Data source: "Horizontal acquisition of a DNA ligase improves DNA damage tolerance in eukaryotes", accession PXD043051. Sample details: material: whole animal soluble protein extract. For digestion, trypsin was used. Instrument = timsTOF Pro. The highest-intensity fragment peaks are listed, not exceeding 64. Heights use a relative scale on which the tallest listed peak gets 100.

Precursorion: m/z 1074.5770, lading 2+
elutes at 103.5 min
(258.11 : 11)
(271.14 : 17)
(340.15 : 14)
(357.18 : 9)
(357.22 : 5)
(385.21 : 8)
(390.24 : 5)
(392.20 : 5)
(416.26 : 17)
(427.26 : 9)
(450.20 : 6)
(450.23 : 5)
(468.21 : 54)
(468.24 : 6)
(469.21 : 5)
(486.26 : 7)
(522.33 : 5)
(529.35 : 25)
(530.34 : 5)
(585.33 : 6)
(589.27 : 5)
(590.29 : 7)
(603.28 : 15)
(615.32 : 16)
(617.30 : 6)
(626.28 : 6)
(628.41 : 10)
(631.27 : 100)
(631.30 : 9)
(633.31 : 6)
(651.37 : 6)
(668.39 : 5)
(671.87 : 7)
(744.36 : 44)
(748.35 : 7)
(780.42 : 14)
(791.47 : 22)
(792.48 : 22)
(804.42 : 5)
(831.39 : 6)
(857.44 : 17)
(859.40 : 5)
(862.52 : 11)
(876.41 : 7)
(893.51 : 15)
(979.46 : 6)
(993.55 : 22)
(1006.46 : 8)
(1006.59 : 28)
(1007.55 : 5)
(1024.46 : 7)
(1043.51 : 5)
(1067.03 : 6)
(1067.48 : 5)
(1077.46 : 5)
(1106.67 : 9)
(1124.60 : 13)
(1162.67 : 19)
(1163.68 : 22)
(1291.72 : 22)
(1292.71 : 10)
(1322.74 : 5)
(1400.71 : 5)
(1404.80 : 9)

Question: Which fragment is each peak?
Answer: y4+ 522.33 | y5+ 651.37 | y6+ 780.42 | y7+ 893.51 | y8+ 1006.59 | y10+ 1162.67 | y11+ 1291.72 | y12+ 1404.80 | b3+ 340.15 | b4+ 468.21 | b5+ 631.27 | b6+ 744.36 | b7+ 857.44 | b9+ 1043.51 | b4-H2O+ 450.20 | a5+ 603.28 | internal EQ 258.11 | internal VEQ 357.18 | internal YLI 390.24

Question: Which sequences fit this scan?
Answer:
1. [Gln->pyro-Glu]-QVEQYLIEGVLIEEYVLK (confident)